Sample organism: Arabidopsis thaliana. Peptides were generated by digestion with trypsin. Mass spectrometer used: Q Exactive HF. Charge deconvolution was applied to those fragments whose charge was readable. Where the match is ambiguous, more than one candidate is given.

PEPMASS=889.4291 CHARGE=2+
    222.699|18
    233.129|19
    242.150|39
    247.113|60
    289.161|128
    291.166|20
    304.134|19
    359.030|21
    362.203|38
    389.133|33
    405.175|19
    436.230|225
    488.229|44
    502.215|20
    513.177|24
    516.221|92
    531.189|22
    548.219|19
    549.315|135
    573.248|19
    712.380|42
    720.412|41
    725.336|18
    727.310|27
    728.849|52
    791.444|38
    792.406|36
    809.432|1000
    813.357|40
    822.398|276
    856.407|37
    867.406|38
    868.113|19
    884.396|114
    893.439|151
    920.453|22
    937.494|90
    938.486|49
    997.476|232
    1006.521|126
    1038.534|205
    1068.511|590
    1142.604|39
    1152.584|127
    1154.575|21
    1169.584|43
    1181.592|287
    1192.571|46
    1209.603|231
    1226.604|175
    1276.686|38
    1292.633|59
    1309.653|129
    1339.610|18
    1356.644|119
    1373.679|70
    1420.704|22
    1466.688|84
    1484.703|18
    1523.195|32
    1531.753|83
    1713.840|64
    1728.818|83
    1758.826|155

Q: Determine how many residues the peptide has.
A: The peptide is 17 residues long.

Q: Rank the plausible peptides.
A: VM(+15.99)GTFGYLAPEYAASGK
ID confidence: 99%

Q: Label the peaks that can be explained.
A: 247.113 = b2 | 291.166 = y3 | 304.134 = b3 | 362.203 = y4 | 405.175 = b4 | 725.336 = y7 | 728.849 = y14-H2O 2+ | 822.398 = y8 | 867.406 = b8-H2O | 893.439 = y9 | 1006.521 = y10 | 1169.584 = y11 | 1226.604 = y12 | 1356.644 = y13-NH3 | 1373.679 = y13 | 1531.753 = y15

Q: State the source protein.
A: Proline-rich receptor-like protein kinase PERK1 (PERK1, Q9LV48), residues 440 to 456; the same sequence is also encoded elsewhere (other genes: 5).